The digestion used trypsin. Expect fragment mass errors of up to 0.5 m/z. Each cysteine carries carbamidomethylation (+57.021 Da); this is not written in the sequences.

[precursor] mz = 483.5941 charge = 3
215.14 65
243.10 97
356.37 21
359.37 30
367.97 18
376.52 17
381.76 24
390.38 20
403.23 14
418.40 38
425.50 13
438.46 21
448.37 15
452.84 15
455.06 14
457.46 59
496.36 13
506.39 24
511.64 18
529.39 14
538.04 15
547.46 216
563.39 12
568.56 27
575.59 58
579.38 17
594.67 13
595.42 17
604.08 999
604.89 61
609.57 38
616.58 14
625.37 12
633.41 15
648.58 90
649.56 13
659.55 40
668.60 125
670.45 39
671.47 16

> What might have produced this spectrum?
LEIMSIEHALHR (almost certain)

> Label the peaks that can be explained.
604.08 -> y10++ | 547.46 -> y9++ | 668.60 -> y11++ | 243.10 -> b2 | 215.14 -> a2 | 381.76 -> y6++ | 438.46 -> y7++ | 356.37 -> b3

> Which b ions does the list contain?
b2 and b3.